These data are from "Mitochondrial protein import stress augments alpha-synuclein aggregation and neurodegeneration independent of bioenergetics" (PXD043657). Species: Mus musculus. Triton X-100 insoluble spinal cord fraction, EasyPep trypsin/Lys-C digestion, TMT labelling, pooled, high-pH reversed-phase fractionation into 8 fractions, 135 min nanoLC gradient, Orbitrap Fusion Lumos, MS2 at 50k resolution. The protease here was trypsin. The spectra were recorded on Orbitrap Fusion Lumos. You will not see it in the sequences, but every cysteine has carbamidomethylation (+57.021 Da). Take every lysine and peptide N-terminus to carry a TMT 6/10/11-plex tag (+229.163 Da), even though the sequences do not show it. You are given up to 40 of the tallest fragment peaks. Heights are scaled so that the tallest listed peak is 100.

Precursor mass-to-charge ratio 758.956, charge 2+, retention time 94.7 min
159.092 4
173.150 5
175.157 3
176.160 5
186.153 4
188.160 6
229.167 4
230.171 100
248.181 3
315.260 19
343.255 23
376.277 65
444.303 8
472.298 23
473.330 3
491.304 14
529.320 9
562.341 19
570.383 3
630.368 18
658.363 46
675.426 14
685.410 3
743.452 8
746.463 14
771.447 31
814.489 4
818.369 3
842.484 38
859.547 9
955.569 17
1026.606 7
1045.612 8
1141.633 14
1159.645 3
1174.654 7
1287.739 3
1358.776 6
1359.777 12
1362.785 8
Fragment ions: 230.17 tag ion; 315.26 a1; 343.26 b1; 376.28 y1; 444.30 a2; 472.30 b2; 491.30 y2; 529.32 b3; 562.34 y3; 630.37 a4; 658.36 b4; 675.43 y4; 743.45 a5; 746.46 y5; 771.45 b5; 814.49 a6; 842.48 b6; 859.55 y6; 955.57 b7; 1026.61 b8; 1045.61 y8; 1141.63 b9; 1174.65 y9
Shortlist:
1. LEGELALADK, probability 99%
Mods: only the fixed ones
Theoretical neutral mass: 1515.8914 Da
Share of listed intensity explained: 87%
Bond coverage: 9 of 9
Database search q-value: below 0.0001
Protein match: AHNAK nucleoprotein 2 (Ahnak2, A0A7N9VR94)
Taxon: Mus musculus
Order not fixed by the main ion series: none